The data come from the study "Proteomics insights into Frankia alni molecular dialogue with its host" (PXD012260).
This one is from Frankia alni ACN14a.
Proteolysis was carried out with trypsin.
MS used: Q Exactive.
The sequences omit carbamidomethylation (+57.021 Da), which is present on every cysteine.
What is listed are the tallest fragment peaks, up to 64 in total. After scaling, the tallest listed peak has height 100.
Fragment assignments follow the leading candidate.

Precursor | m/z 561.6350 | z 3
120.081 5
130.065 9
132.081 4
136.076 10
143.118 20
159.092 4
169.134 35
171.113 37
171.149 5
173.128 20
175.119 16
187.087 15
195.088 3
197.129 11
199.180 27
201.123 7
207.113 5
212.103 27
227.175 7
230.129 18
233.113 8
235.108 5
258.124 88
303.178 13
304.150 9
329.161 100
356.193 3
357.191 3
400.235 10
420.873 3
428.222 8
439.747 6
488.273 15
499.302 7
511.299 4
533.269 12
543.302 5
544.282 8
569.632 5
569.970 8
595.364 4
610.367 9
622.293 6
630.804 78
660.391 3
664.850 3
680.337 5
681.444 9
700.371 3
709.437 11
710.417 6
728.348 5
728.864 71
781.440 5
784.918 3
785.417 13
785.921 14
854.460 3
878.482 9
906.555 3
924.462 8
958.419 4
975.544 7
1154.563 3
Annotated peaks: 175.119 [y1+] | 303.178 [y2+] | 533.269 [y4+] | 630.804 [y10++] | 680.337 [y11++] | 728.864 [y12++] | 227.175 [b2+] | 906.555 [b8+] | 622.293 [y10-NH3++] | 199.180 [a2+]
Interpretation: ILPVPMRVEDTEQR
Match confidence: 99%
Alternatives: none found
Modified residues: none; Monoisotopic mass: 1681.8821 Da; Mass error: +0.6 ppm; Intensity explained: 27%; Cleavages seen: 7 of 13; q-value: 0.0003; Protein match: ATP/GTP-binding protein (FRAAL2322, Q0RNB8); Residues the ladder does not order: P5-V8, E9-D10, T11-E12